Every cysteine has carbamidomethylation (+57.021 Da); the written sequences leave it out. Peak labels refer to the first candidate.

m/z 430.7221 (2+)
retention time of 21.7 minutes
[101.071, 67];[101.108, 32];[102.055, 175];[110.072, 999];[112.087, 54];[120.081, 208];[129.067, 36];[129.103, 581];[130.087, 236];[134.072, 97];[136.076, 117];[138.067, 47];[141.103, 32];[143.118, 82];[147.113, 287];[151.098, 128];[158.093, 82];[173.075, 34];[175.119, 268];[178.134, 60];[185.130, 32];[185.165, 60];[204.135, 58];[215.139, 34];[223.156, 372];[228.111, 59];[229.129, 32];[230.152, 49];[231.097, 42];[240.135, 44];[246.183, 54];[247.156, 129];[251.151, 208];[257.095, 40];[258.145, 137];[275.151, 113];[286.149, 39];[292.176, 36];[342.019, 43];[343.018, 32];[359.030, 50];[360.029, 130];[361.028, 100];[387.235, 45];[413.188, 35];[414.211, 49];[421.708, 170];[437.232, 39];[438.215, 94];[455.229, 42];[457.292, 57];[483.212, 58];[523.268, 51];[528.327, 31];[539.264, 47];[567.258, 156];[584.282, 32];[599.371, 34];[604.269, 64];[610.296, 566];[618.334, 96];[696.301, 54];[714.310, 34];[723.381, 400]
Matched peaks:
101.071,imm. Q
110.072,imm. H
112.087,imm. R-NH3
136.076,imm. Y
158.093,y1-NH3
175.119,y1
223.156,a2
251.151,b2
523.268,y4
610.296,y5
723.381,y6
Top hit: HLSYQGR (95%)
Monoisotopic mass: 859.4300 Da
Precursor mass error: -0.5 ppm
Intensity explained: 42%
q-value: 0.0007
Measured neutral mass: 859.430 Da
Order taken from the database: Y4-G6

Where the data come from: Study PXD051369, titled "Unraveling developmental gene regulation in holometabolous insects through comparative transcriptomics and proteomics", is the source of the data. The sample is from Bombyx mori. Recorded for this sample: material: whole animal; time: pupa, day 3 post-pupation; stage: pupa. Peptides were generated by digestion with trypsin. Acquired on Orbitrap Exploris 480 with HCD.